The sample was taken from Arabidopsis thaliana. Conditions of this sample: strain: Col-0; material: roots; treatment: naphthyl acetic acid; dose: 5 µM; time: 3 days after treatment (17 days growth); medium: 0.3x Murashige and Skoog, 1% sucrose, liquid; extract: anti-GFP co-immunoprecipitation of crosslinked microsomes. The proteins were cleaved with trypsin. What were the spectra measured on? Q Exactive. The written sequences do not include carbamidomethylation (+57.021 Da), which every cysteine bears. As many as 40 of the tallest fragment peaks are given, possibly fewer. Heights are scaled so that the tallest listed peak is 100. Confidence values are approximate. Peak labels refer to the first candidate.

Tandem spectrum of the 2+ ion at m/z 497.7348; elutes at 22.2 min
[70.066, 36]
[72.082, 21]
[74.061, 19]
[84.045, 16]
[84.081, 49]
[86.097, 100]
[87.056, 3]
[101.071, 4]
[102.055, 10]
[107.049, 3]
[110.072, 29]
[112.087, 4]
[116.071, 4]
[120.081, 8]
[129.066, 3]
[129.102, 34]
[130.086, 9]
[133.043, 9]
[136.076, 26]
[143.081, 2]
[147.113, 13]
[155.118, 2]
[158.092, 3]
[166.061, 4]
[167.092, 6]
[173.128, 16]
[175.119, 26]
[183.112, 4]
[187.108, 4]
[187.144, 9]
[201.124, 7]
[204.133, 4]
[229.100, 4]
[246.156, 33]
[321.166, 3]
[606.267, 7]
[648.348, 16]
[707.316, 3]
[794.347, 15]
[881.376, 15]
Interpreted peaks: [(175.119, "y1"), (246.156, "y2"), (606.267, "y5"), (707.316, "y6"), (794.347, "y7"), (881.376, "y8"), (201.124, "b2"), (158.092, "y1-17"), (183.112, "b2-18"), (173.128, "a2"), (74.061, "Imm-T"), (86.097, "Imm-L/I"), (87.056, "Imm-N"), (112.087, "Imm-R-17")]
Hits:
  LSSTNMDAR (very high)
Mods: none; Mass error: +0.1 ppm; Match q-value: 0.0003; Neutral mass: 993.455 Da; Order not shown by the fragments: N5-D7